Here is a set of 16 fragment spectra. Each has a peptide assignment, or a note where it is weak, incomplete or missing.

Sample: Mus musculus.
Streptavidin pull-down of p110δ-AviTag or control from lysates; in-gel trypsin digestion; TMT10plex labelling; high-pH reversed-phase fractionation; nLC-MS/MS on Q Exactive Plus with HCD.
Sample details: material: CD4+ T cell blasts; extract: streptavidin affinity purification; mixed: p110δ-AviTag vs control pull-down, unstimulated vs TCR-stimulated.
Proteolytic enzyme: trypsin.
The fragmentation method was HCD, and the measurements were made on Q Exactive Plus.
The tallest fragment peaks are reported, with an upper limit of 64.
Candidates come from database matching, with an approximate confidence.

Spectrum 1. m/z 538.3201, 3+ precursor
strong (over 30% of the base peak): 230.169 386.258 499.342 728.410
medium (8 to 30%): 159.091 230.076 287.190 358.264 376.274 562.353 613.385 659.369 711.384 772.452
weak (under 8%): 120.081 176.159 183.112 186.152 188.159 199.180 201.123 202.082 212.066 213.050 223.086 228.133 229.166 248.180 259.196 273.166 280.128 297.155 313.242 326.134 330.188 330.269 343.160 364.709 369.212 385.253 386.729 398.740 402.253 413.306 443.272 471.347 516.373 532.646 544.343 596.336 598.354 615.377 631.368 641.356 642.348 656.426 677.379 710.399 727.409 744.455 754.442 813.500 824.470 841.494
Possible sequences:
1. (tmt)-GVINDILD(-h2o)WK(tmt)	90%
Molecular formula: C70[13C]8H123N15[15N]2O19
Peak assignments:
* 159.091 = immonium W
* 202.082 = int(ND-CO)
* 228.133 = int(IN)
* 230.076 = int(ND)
* 230.169 = intact tag
* 259.196 = a1
* 273.166 = y2-NH3 2+
* 287.190 = b1
* 330.188 = y3 2+
* 343.160 = int(IND)
* 358.264 = a2
* 376.274 = y1
* 386.258 = b2
* 386.729 = y4 2+
* 443.272 = y5 2+
* 471.347 = a3
* 499.342 = b3
* 532.646 = p-NH3 3+
* 544.343 = y2-H2O
* 562.353 = y2
* 613.385 = b4
* 641.356 = y3-H2O
* 642.348 = y3-NH3
* 659.369 = y3
* 710.399 = b5-H2O
* 711.384 = b5-NH3
* 728.410 = b5
* 754.442 = y4-H2O
* 772.452 = y4
* 813.500 = a6
* 824.470 = b6-NH3
* 841.494 = b6

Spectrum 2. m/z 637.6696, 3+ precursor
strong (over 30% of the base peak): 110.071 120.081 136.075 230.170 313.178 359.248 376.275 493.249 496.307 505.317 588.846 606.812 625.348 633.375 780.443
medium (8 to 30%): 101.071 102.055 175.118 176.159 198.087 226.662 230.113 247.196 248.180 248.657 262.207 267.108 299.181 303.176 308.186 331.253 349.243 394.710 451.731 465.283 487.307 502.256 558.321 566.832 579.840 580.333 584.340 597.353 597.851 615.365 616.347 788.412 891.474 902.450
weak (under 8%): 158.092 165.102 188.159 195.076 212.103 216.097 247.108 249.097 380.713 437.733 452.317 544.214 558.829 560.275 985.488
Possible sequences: no reliable match

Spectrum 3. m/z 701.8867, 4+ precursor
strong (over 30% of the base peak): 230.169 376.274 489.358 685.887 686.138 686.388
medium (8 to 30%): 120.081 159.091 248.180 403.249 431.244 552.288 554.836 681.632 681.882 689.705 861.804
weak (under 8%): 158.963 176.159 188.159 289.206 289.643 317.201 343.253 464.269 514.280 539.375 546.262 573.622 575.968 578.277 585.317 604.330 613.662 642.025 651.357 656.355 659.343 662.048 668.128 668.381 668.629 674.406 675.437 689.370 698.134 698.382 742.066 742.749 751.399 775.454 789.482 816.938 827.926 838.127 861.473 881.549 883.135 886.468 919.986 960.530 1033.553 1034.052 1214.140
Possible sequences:
1. (tmt)-SNM(ox)AATAAFNK(tmt)DALLNWLK(tmt), carrying a sodium ion in place of a proton (+21.982 Da) at an undetermined site	40%
Peak assignments:
* 120.081 = immonium F
* 159.091 = immonium W
* 230.169 = intact tag
* 289.206 = a1
* 317.201 = b1
* 376.274 = y1
* 403.249 = a2
* 431.244 = b2
* 489.358 = y2
* 514.280 = b3-CH4SO
* 578.277 = b3
* 585.317 = b4-CH4SO
* 656.355 = b5-CH4SO
* 662.048 = y13 3+
* 675.437 = y3
* 685.887 = p-CH4SO 4+
* 686.138 = p-CH4SO 4+ 13C
* 686.388 = p-CH4SO 4+ 13C2
* 789.482 = y4

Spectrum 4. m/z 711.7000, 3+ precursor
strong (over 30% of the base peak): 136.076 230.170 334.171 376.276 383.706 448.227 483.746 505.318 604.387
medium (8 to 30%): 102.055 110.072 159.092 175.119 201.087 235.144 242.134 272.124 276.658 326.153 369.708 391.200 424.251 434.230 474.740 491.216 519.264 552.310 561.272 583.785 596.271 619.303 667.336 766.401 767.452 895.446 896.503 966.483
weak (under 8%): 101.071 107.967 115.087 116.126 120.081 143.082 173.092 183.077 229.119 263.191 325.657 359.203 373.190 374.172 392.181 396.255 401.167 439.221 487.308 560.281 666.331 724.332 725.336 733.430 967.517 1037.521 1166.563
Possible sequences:
1. (tmt)-GHQDVEAAQ(deam)AEYVEK(tmt)	99%
Molecular formula: C87[13C]8H147N21[15N]2O32
Peak assignments:
* 101.071 = immonium Q
* 102.055 = immonium E
* 110.072 = immonium H
* 115.087 = int(AA-CO)
* 136.076 = immonium Y
* 143.082 = int(AA)
* 173.092 = int(EA-CO)
* 183.077 = int(EA-H2O)
* 201.087 = int(EA)
* 229.119 = int(VE)
* 230.170 = intact tag
* 272.124 = int(EAA)
* 276.658 = b3 2+
* 325.657 = b4-NH3 2+
* 334.171 = b4 2+
* 374.172 = int(EYV-H2O)
* 376.276 = y1
* 383.706 = b5 2+
* 392.181 = int(EYV)
* 396.255 = a2
* 401.167 = int(EAAQ(deam))
* 424.251 = b2
* 439.221 = b6-H2O 2+
* 448.227 = b6 2+
* 474.740 = b7-H2O 2+
* 483.746 = b7 2+
* 487.308 = y2-H2O
* 505.318 = y2
* 519.264 = b8 2+
* 552.310 = b3
* 583.785 = b9 2+
* 604.387 = y3
* 619.303 = b10 2+
* 667.336 = b4
* 766.401 = b5
* 767.452 = y4
* 895.446 = b6
* 966.483 = b7
* 1037.521 = b8
* 1166.563 = b9

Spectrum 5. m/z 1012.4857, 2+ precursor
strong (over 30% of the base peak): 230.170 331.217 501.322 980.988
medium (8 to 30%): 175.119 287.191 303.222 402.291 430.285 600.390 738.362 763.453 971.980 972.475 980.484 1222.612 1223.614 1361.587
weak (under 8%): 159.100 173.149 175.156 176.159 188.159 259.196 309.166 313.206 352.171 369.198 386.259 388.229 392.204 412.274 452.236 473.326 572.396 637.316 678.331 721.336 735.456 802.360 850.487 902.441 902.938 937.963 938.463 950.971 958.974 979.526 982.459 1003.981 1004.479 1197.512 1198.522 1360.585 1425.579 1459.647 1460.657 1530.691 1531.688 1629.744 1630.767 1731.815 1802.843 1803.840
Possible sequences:
1. (tmt)-TVAVYSEQDTGQM(ox)H(cam)R	75%
Peak assignments:
* 175.119 = y1
* 230.170 = intact tag
* 303.222 = a1
* 331.217 = b1
* 352.171 = y2-NH3
* 369.198 = y2
* 402.291 = a2
* 412.274 = b2-H2O
* 430.285 = b2
* 452.236 = y3-CH4SO
* 473.326 = a3
* 501.322 = b3
* 572.396 = a4
* 600.390 = b4
* 637.316 = y5-CH4SO
* 735.456 = a5
* 738.362 = y6-CH4SO
* 763.453 = b5
* 802.360 = y6
* 850.487 = b6
* 979.526 = b7
* 980.484 = p-CH4SO 2+
* 1003.981 = p-NH3 2+
* 1004.479 = p-NH3 2+ 13C
* 1222.612 = b9
* 1223.614 = b9 13C
* 1360.585 = y11-CH4SO
* 1459.647 = y12-CH4SO
* 1460.657 = y12-CH4SO 13C
* 1530.691 = y13-CH4SO

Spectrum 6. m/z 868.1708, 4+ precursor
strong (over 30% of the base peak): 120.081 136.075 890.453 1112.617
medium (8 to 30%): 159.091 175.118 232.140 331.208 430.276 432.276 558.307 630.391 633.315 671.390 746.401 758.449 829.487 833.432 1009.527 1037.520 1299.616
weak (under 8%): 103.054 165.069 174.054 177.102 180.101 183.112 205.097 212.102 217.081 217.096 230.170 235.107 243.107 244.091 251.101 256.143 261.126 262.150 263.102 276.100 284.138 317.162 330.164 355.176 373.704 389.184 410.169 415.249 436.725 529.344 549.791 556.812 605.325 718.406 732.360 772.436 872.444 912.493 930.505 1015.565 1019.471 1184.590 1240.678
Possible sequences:
1. (tmt)-GQW(diox)LSGFFDYGSFSEIM(ox)QPWAQTVVVGR	90%
Molecular formula: C157[13C]4H230N37[15N]O46S
Peak assignments:
* 120.081 = immonium F
* 136.075 = immonium Y
* 159.091 = immonium W
* 175.118 = y1
* 177.102 = int(GF-CO)
* 205.097 = int(GF)
* 217.081 = int(SE)
* 217.096 = int(SF-H2O)
* 230.170 = intact tag
* 232.140 = y2
* 235.107 = int(SF)
* 256.143 = int(PW-CO)
* 261.126 = int(IM(ox))
* 263.102 = int(FD)
* 276.100 = int(M(ox)Q)
* 284.138 = int(PW)
* 330.164 = int(SEI)
* 331.208 = y3
* 355.176 = int(PWA)
* 389.184 = int(IM(ox)Q)
* 410.169 = int(FFD)
* 415.249 = b2
* 430.276 = y4
* 529.344 = y5
* 556.812 = y10 2+
* 605.325 = a3
* 630.391 = y6
* 633.315 = b3
* 718.406 = a4
* 746.401 = b4
* 758.449 = y7
* 829.487 = y8
* 833.432 = b5
* 872.444 = b6-H2O
* 890.453 = b6
* 1009.527 = a7
* 1015.565 = y9
* 1037.520 = b7
* 1112.617 = y10
* 1184.590 = b8
* 1240.678 = y11
* 1299.616 = b9

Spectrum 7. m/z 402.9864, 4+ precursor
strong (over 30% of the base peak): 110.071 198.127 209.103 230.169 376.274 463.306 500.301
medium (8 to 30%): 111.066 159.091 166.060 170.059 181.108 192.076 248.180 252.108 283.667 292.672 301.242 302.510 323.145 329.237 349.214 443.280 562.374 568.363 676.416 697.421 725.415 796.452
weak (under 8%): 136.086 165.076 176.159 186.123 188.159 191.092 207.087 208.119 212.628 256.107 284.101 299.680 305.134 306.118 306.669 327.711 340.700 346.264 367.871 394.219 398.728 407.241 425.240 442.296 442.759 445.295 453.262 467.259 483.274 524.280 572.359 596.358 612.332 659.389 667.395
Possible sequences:
1. (tmt)-VN(-nh3)WLAHNVSK(tmt)	45%
Peak assignments:
* 110.071 = immonium H
* 159.091 = immonium W
* 230.169 = intact tag
* 301.242 = a1
* 323.145 = int(AHN)
* 329.237 = b1
* 376.274 = y1
* 398.728 = p-NH3 4+
* 407.241 = y5 2+
* 442.759 = y6 2+
* 445.295 = y2-H2O
* 463.306 = y2
* 467.259 = b6 2+
* 524.280 = b7 2+
* 562.374 = y3
* 612.332 = b3
* 659.389 = y4-NH3
* 676.416 = y4
* 697.421 = a4
* 725.415 = b4
* 796.452 = b5

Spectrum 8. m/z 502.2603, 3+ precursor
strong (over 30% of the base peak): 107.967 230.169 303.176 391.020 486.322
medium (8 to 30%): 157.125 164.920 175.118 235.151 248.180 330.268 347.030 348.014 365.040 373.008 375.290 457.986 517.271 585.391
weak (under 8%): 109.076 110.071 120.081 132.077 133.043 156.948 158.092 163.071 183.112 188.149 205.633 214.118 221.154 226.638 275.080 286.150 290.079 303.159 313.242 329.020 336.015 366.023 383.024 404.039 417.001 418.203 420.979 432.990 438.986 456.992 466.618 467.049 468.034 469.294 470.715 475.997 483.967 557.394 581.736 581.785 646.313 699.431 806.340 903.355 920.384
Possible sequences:
1. K(tmt)QVNC(cam)EVDQR	98%
Molecular formula: C58[13C]4H106N19[15N]O21S
Peak assignments:
* 133.043 = immonium C(cam)
* 158.092 = y1-NH3
* 175.118 = y1
* 230.169 = intact tag
* 235.151 = b2-NH3 2+
* 286.150 = y2-NH3
* 303.176 = y2
* 330.268 = a1
* 418.203 = y3
* 469.294 = b2-NH3
* 486.322 = b2
* 517.271 = y4
* 557.394 = a3
* 585.391 = b3
* 646.313 = y5
* 699.431 = b4
* 806.340 = y6
* 903.355 = y7-NH3
* 920.384 = y7

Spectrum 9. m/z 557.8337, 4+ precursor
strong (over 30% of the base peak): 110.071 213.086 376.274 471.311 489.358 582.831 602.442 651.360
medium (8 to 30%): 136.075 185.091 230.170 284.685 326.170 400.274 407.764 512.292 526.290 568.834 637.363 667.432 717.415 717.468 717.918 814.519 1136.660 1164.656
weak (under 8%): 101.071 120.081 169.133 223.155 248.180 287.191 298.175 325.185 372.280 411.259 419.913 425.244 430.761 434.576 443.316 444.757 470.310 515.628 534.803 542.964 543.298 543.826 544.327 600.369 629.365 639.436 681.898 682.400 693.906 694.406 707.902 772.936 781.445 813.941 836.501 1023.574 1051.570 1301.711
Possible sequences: unidentified

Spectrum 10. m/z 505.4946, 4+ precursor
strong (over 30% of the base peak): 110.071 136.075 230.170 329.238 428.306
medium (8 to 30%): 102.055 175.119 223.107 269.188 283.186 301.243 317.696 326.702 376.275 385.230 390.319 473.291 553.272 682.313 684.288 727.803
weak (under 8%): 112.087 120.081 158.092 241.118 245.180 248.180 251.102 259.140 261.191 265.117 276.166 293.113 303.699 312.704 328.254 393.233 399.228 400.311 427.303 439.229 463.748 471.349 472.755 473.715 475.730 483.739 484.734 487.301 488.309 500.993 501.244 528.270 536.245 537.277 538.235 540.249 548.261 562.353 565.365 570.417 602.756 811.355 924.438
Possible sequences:
1. (tmt)-VVHSYEELEENYTR plus a sodium ion in place of a proton (+21.982 Da), site not determined	90%
Peak assignments:
* 102.055 = immonium E
* 110.071 = immonium H
* 112.087 = immonium R-NH3
* 136.075 = immonium Y
* 158.092 = y1-NH3
* 175.119 = y1
* 223.107 = int(SY-CO)
* 230.170 = intact tag
* 251.102 = int(SY)
* 259.140 = y2-NH3
* 265.117 = int(E(na)L)
* 276.166 = y2
* 283.186 = b3 2+
* 293.113 = int(YE)
* 301.243 = a1
* 317.696 = b4-H2O 2+
* 326.702 = b4 2+
* 329.238 = b1
* 399.228 = b5-H2O 2+
* 400.311 = a2
* 428.306 = b2
* 439.229 = y3
* 463.748 = b6-H2O 2+
* 472.755 = b6 2+
* 500.993 = p-H2O 4+
* 501.244 = p-NH3 4+
* 536.245 = y4-NH3
* 538.235 = y8 2+
* 548.261 = b7 2+
* 553.272 = y4
* 565.365 = b3
* 602.756 = y9 2+
* 682.313 = y5
* 684.288 = y10 2+
* 727.803 = y11 2+
* 811.355 = y6
* 924.438 = y7

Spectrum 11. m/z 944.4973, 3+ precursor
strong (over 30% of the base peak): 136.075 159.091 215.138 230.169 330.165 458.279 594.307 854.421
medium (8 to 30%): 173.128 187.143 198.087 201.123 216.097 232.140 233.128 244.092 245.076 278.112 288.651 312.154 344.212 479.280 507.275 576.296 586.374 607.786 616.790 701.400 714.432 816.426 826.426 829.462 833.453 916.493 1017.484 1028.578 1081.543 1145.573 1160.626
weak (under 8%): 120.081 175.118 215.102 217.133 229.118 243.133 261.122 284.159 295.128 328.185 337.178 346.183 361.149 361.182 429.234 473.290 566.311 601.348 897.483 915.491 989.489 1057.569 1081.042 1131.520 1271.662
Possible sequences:
1. (tmt)-K(succ)PSSVSLWSLEQPFSIELIEGR	40%
Peak assignments:
* 120.081 = immonium F
* 159.091 = immonium W
* 175.118 = y1
* 230.169 = intact tag
* 232.140 = y2
* 361.182 = y3
* 458.279 = b1
* 897.483 = b6-H2O
* 915.491 = b6
* 1028.578 = b7
* 1160.626 = y10
* 1271.662 = y11-NH3

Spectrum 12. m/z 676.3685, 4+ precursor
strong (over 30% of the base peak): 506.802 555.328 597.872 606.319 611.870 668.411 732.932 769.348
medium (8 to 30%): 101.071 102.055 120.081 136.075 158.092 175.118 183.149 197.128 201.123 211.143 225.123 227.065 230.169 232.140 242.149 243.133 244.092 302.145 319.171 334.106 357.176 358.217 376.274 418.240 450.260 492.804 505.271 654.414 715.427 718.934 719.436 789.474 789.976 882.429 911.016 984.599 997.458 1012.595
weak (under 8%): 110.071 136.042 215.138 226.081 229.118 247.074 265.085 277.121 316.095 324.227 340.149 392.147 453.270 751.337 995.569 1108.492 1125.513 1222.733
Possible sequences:
1. (tmt)-TLRDPSLPLLELQDIM(diox)TSVSGR	90%
Molecular formula: C113[13C]4H201N30[15N]O39S
Peak assignments:
* 101.071 = immonium Q
* 102.055 = immonium E
* 158.092 = y1-NH3
* 175.118 = y1
* 183.149 = int(LP-CO)
* 201.123 = int(SL)
* 211.143 = int(LP)
* 215.138 = int(LE-CO)
* 225.123 = int(LE-H2O)
* 229.118 = int(DI)
* 230.169 = intact tag
* 232.140 = y2
* 242.149 = int(LQ)
* 243.133 = int(LE)
* 244.092 = int(QD)
* 247.074 = int(M(diox)T-H2O)
* 265.085 = int(M(diox)T)
* 277.121 = int(IM(diox))
* 302.145 = y3-NH3
* 319.171 = y3
* 324.227 = int(LPL)
* 357.176 = int(LQD)
* 358.217 = b4 2+
* 392.147 = int(DIM(diox))
* 418.240 = y4
* 450.260 = b6 2+
* 453.270 = int(PLLE)
* 505.271 = y5
* 506.802 = b7 2+
* 555.328 = b8 2+
* 606.319 = y6
* 611.870 = b9 2+
* 668.411 = b10 2+
* 715.427 = b4
* 732.932 = b11 2+
* 751.337 = y7-H2O
* 769.348 = y7
* 789.474 = b12 2+
* 789.976 = b12 2+ 13C
* 882.429 = y8
* 911.016 = b14 2+
* 984.599 = a7
* 995.569 = b7-NH3
* 997.458 = y9
* 1012.595 = b7
* 1108.492 = y10-NH3
* 1125.513 = y10
* 1222.733 = b9

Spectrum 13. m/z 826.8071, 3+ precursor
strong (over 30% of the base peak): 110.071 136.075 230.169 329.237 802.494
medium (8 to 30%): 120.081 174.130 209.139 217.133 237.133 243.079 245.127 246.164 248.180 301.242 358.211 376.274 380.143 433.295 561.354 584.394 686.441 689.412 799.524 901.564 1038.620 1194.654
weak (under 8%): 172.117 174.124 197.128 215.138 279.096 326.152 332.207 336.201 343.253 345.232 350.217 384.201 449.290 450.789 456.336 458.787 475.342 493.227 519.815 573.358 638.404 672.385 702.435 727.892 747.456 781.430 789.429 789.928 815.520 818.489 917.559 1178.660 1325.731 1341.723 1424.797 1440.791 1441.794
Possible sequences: none found

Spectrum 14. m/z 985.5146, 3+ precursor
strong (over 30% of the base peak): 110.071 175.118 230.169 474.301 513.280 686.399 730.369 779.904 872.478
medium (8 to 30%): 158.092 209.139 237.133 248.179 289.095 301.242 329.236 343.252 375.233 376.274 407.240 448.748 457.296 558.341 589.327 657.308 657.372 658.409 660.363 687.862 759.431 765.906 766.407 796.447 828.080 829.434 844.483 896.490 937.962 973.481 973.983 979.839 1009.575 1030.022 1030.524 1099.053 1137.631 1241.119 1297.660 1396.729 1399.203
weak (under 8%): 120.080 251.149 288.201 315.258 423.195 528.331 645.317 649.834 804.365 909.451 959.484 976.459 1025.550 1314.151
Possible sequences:
1. (tmt)-VQAERPDTM(diox)LGVVC(cam)GALHVADVSLR	90%
Molecular formula: C122[13C]4H213N36[15N]O40S2
Peak assignments:
* 110.071 = immonium H
* 158.092 = y1-NH3
* 175.118 = y1
* 209.139 = int(HV-CO)
* 230.169 = intact tag
* 237.133 = int(HV)
* 251.149 = int(LH)
* 288.201 = y2
* 289.095 = int(C(cam)GA)
* 301.242 = a1
* 329.236 = b1
* 375.233 = y3
* 407.240 = b5 2+
* 423.195 = int(HVAD)
* 448.748 = y8 2+
* 457.296 = b2
* 474.301 = y4
* 513.280 = b7 2+
* 528.331 = b3
* 589.327 = y5
* 645.317 = b9 2+
* 657.372 = b4
* 660.363 = y6
* 730.369 = b11 2+
* 759.431 = y7
* 779.904 = b12 2+
* 796.447 = b5-NH3
* 829.434 = b13 2+
* 896.490 = y8
* 909.451 = b14 2+
* 937.962 = b15 2+
* 973.481 = b16 2+
* 973.983 = b16 2+ 13C
* 979.839 = p-NH3 3+
* 1009.575 = y9
* 1025.550 = b7
* 1030.022 = b17 2+
* 1030.524 = b17 2+ 13C
* 1137.631 = y11
* 1241.119 = b21 2+
* 1297.660 = y12
* 1396.729 = y13

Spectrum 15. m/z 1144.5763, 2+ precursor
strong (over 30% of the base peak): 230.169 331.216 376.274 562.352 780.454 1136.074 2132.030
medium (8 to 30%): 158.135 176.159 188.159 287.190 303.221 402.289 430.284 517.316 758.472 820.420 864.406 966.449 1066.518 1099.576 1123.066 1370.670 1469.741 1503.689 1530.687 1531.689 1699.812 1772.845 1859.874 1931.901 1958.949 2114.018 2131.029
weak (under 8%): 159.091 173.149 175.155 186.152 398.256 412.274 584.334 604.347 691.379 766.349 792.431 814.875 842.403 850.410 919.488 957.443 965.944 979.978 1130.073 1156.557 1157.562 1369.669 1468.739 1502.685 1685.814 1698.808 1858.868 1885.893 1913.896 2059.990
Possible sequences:
1. (tmt)-TVSSSEVNVC(cam)SEPVWK(tmt) with a sodium ion in place of a proton (+21.982 Da) (unlocalised)	90%
Peak assignments:
* 159.091 = immonium W
* 230.169 = intact tag
* 303.221 = a1
* 331.216 = b1
* 376.274 = y1
* 402.289 = a2
* 412.274 = b2-H2O
* 430.284 = b2
* 517.316 = b3
* 562.352 = y2
* 604.347 = b4
* 691.379 = b5
* 758.472 = y4
* 792.431 = a6
* 820.420 = b6
* 919.488 = b7
* 1136.074 = p-NH3 2+
* 1156.557 = y7
* 1157.562 = y7 13C
* 1369.669 = y9
* 1370.670 = y9 13C
* 1468.739 = y10
* 1469.741 = y10 13C
* 1502.685 = a12
* 1503.689 = a12 13C
* 1530.687 = b12
* 1531.689 = b12 13C
* 1858.868 = y14

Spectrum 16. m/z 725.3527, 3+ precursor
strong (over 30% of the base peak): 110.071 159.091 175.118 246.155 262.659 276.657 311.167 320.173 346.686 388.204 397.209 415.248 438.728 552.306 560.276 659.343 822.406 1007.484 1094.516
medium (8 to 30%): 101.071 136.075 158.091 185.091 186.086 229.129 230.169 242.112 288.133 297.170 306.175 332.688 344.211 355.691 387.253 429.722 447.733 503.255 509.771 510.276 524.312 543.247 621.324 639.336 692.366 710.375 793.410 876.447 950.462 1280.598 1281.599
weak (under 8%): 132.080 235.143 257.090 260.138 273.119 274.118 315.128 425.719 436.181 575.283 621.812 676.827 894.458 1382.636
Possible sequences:
1. (tmt)-NAHSAT(-h2o)TWSGQYVGGAEAR	85%
Molecular formula: C91[13C]4H141N28[15N]O30
Peak assignments:
* 101.071 = immonium Q
* 110.071 = immonium H
* 136.075 = immonium Y
* 158.091 = y1-NH3
* 159.091 = immonium W
* 175.118 = y1
* 185.091 = int(T(-h2o)T)
* 186.086 = int(GQ)
* 229.129 = y2-NH3
* 230.169 = intact tag
* 242.112 = int(SAT(-h2o))
* 246.155 = y2
* 260.138 = int(TW-CO)
* 273.119 = int(SGQ)
* 274.118 = int(WS)
* 276.657 = b3 2+
* 288.133 = int(TW)
* 311.167 = b4-H2O 2+
* 315.128 = int(GGAE)
* 320.173 = b4 2+
* 344.211 = b1
* 346.686 = b5-H2O 2+
* 355.691 = b5 2+
* 387.253 = a2
* 388.204 = b6-H2O 2+
* 397.209 = b6 2+
* 415.248 = b2
* 436.181 = int(SGQY)
* 438.728 = b7-H2O 2+
* 447.733 = b7 2+
* 503.255 = y5
* 524.312 = a3
* 543.247 = y6-NH3
* 552.306 = b3
* 560.276 = y6
* 575.283 = b9-H2O 2+
* 621.324 = b4-H2O
* 639.336 = b4
* 659.343 = y7
* 676.827 = b11 2+
* 692.366 = b5-H2O
* 710.375 = b5
* 793.410 = b6
* 822.406 = y8
* 876.447 = b7-H2O
* 894.458 = b7
* 950.462 = y9
* 1007.484 = y10
* 1094.516 = y11
* 1280.598 = y12
* 1281.599 = y12 13C